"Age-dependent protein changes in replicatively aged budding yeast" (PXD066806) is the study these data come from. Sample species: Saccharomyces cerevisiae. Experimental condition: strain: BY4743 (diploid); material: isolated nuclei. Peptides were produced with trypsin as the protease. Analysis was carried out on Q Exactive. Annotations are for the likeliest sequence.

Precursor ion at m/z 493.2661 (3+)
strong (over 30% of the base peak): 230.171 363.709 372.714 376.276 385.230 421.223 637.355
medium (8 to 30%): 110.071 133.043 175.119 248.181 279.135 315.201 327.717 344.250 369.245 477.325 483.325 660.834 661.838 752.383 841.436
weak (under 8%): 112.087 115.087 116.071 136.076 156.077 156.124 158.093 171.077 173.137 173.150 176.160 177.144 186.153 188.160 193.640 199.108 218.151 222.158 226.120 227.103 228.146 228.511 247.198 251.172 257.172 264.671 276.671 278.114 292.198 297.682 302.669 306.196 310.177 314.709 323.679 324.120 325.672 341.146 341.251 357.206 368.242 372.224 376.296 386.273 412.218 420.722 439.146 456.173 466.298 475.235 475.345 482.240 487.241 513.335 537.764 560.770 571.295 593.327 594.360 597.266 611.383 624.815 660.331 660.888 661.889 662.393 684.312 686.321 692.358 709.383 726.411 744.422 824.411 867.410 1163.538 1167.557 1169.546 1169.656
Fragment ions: 376.276 y1; 477.325 y2; 637.355 y3; 752.383 y4; 867.410 y5; 386.273 b1; 193.640 b1(2+); 483.325 b2; 611.383 b3; 306.196 b3(2+); 726.411 b4; 363.709 b4(2+); 841.436 b5; 421.223 b5(2+); 310.177 y3-H2O(2+); 537.764 y7-H2O(2+); 466.298 b2-NH3; 594.360 b3-NH3; 297.682 b3-NH3(2+); 709.383 b4-NH3; 824.411 b5-NH3; 412.218 b5-H2O(2+); 226.120 int PQ; 341.146 int PQD; 456.173 int PQDN(deam); 112.087 imm. R-NH3; 133.043 imm. C(cam); 230.171 cleaved tag
ID: (tmt)-RPQDN(deam)C(cam)TK(tmt) (99%)
Share of listed intensity explained: 51%
Bonds covered: 7 of 7
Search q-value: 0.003
From protein: DnaJ homolog 1, mitochondrial (MDJ1, P35191)
Precursor neutral mass: 1476.776 Da
Residues the ladder does not order: none